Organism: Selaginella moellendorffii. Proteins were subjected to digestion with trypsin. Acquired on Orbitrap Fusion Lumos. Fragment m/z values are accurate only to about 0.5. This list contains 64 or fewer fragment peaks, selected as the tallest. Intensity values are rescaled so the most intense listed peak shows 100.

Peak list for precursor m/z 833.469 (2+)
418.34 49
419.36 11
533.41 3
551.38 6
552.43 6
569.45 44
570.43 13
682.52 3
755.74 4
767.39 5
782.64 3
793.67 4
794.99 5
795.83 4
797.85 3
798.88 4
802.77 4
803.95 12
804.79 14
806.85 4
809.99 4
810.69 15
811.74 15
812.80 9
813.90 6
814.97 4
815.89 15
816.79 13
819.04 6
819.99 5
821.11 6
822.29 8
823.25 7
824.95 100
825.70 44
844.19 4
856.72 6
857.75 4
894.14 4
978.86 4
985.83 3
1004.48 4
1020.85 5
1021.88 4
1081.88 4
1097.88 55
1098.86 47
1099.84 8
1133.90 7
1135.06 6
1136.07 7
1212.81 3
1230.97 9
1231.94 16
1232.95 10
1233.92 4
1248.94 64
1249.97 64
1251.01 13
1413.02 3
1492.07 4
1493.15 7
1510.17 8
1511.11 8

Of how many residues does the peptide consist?
A total of 15 residues.

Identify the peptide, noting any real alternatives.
{"RPVTDLQPLIDSGVR": 0.99}

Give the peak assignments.
418.34 y4+ | 419.36 y4+ M+1 | 533.41 y5+ | 551.38 b5-H2O+ | 552.43 b5-NH3+ | 569.45 b5+ | 570.43 b5+ M+1 | 682.52 b6+ | 755.74 y14++ | 782.64 a7+ | 793.67 b7-NH3+ | 810.69 b7+ | 824.95 precursor-H2O++ | 856.72 y8+ | 857.75 y8+ M+1 | 1020.85 b9+ | 1021.88 b9+ M+1 | 1097.88 y10+ | 1098.86 y10+ M+1 | 1133.90 b10+ | 1135.06 b10+ M+1 | 1212.81 y11+ | 1230.97 b11-H2O+ | 1231.94 b11-NH3+ | 1232.95 b11-NH3+ M+1 | 1248.94 b11+ | 1413.02 y13+ | 1493.15 y14-NH3+ | 1510.17 y14+ | 1511.11 y14+ M+1

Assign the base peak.
The peak at m/z 824.95 belongs to precursor-H2O++, i.e. the whole peptide after loss of water.

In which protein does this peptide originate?
Uncharacterized protein (SELMODRAFT_271673, D8SKM4), residues 83 to 97; the same sequence is also encoded elsewhere (other genes: 1).